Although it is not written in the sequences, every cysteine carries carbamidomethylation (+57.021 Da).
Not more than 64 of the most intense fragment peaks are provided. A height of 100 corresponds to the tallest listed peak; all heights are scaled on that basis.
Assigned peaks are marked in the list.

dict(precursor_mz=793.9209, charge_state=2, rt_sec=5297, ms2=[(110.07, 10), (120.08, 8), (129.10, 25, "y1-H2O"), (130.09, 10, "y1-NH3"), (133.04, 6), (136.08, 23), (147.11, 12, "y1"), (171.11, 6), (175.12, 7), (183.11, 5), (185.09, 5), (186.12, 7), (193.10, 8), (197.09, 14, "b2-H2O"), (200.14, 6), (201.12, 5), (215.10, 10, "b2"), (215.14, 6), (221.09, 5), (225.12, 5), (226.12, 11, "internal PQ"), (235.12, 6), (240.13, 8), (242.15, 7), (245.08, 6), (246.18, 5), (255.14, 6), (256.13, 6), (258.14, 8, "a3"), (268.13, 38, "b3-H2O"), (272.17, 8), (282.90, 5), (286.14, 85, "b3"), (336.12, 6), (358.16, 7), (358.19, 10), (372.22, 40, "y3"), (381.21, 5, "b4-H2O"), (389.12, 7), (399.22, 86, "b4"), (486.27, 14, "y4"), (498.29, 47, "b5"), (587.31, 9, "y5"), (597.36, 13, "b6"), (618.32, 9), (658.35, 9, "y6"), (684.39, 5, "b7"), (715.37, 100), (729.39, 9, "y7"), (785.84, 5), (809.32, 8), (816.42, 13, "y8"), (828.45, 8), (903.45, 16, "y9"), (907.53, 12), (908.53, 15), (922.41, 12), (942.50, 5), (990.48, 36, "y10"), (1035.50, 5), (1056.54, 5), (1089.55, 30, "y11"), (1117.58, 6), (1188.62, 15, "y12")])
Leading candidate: (+42.01)-ATALVVSSSAATNPQK
How sure: 0.99
Chemical formula: C67H115N19O25
Error: -2.5 ppm
Share of listed intensity explained: 59%
Backbone bonds with an ion: 13 of 15
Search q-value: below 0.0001
Protein match: Eukaryotic translation initiation factor 4ea (EIF4E, A0A671Y8W3)
Observed mass: 1585.827 Da

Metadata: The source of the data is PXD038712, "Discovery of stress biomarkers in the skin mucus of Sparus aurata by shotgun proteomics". This one is from Sparus aurata. Sample details: material: skin mucus; treatment: hypoxia. Cleaved with trypsin. Instrument | Q Exactive.